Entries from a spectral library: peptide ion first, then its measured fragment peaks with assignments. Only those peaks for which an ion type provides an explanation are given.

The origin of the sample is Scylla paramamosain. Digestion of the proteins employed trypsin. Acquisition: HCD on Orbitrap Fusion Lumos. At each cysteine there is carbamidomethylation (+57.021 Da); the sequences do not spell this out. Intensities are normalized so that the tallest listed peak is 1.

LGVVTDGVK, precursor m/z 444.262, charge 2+
[129.102, 1.000] <y1-H2O>; [303.202, 0.964] <y3>; [519.276, 0.875] <y5>; [618.344, 0.821] <y6>; [147.113, 0.785] <y1>
[774.434, 0.615] <y8>; [171.113, 0.512] <b2>; [274.103, 0.500] <internal-TDG>; [373.171, 0.476] <internal-VTDG>; [130.086, 0.415] <y1-NH3>
[143.118, 0.351] <a2>; [418.228, 0.312] <y4>; [501.265, 0.184] <y5-H2O>; [246.181, 0.167] <y2>; [717.410, 0.162] <y7>
[270.181, 0.158] <b3>
Probability correct: 99%

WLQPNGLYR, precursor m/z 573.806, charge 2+
[719.382, 1.000] <y6>; [272.176, 0.432] <a2>; [159.092, 0.324] <immonium W>; [175.119, 0.303] <y1>; [847.440, 0.286] <y7>
[136.076, 0.243] <immonium Y>; [960.525, 0.200] <y8>; [830.414, 0.159] <y7-NH3>; [300.170, 0.127] <b2>; [269.124, 0.116] <internal-PNG>
[702.355, 0.111] <y6-NH3>; [101.071, 0.103] <immonium Q>; [622.329, 0.101] <y5>; [338.182, 0.098] <y2>; [605.304, 0.096] <y5-NH3>
[508.287, 0.082] <y4>; [321.156, 0.078] <y2-NH3>; [158.092, 0.062] <y1-NH3>; [382.208, 0.061] <internal-PNGL>
Probability correct: 99%

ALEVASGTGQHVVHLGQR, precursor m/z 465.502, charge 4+
[157.133, 1.000] <a2>; [709.409, 0.843] <y6>; [201.123, 0.649] <internal-EV-CO>; [610.341, 0.583] <y5>; [808.477, 0.531] <y7>
[110.071, 0.379] <immonium H>; [185.128, 0.352] <b2>; [175.119, 0.344] <y1>; [360.198, 0.339] <y3>; [945.537, 0.323] <y8>
[473.284, 0.305] <y4>; [237.134, 0.148] <internal-HV>; [159.076, 0.148] <internal-AS>; [229.118, 0.135] <internal-EV>; [131.081, 0.123] <internal-AS-CO>
[209.139, 0.123] <internal-HV-CO>; [102.055, 0.118] <immonium E>; [688.361, 0.112] <y13++>
Probability correct: 99%

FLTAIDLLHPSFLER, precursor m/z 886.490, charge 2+
[120.081, 1.000] <immonium F>; [748.398, 0.685] <y6>; [110.071, 0.636] <immonium H>; [233.165, 0.511] <a2>; [175.119, 0.420] <y1>
[261.160, 0.364] <b2>; [344.197, 0.326] <b3-H2O>; [235.119, 0.234] <internal-HP>; [1112.627, 0.209] <y9 isotope>; [1111.627, 0.176] <y9>
[362.207, 0.175] <b3>; [185.092, 0.173] <internal-PS>; [201.123, 0.171] <internal-ID-CO>; [173.092, 0.164] <internal-TA>; [332.160, 0.160] <internal-PSF>
[215.139, 0.146] <internal-LT>; [197.128, 0.136] <internal-LT-H2O>; [167.081, 0.131] <internal-PS-H2O>; [314.150, 0.131] <internal-PSF-H2O>; [229.118, 0.130] <internal-ID>
[998.544, 0.127] <y8>; [415.233, 0.118] <b4-H2O>; [300.156, 0.112] <internal-AID>; [401.203, 0.111] <internal-TAID>; [417.248, 0.110] <y3>
[251.150, 0.101] <internal-LH>; [1226.653, 0.095] <y10>
Probability correct: 99%

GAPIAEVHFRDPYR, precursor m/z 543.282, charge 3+
[435.234, 1.000] <y3>; [645.322, 0.434] <y10++>; [183.149, 0.405] <internal-PI-CO>; [701.864, 0.250] <y11++>; [175.119, 0.249] <y1>
[545.282, 0.089] <y8++>; [836.402, 0.088] <y6-NH3>; [110.071, 0.080] <immonium H>; [101.071, 0.076] <a2>; [211.144, 0.073] <internal-PI>
[418.208, 0.069] <y3-NH3>; [636.809, 0.068] <y10-NH3++>; [487.235, 0.067] <y7-NH3++>; [973.463, 0.063] <y7-NH3>; [750.390, 0.061] <y12++>
[609.803, 0.049] <y9++>; [136.076, 0.045] <immonium Y>; [120.081, 0.039] <immonium F>; [417.224, 0.038] <y3-H2O>; [201.087, 0.036] <internal-AE>
[129.066, 0.036] <b2>; [282.181, 0.031] <internal-API>; [437.214, 0.031] <internal-AEVH>; [226.118, 0.031] <b3>; [321.155, 0.027] <y2-NH3>
Probability correct: 99%

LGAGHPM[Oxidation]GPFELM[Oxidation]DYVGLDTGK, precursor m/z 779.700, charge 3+
[110.071, 1.000] <immonium H>; [590.313, 0.724] <y6>; [136.076, 0.660] <immonium Y>; [155.081, 0.622] <internal-GP>; [305.182, 0.598] <y3>
[129.102, 0.445] <y1-H2O>; [204.134, 0.427] <y2>; [420.209, 0.379] <y4>; [120.081, 0.368] <immonium F>; [436.230, 0.361] <b5>
[408.235, 0.344] <a5>; [127.087, 0.326] <internal-GP-CO>; [147.113, 0.317] <y1>; [263.069, 0.287] <internal-M[Oxidation]D>; [689.380, 0.276] <y7>
[171.113, 0.242] <b2>; [130.086, 0.242] <y1-NH3>; [1046.504, 0.241] <b11-CH4SO>; [1110.503, 0.233] <b11>; [737.338, 0.193] <b8>
[981.456, 0.174] <b10>; [143.118, 0.174] <a2>; [229.118, 0.167] <internal-LD>
Probability correct: 99%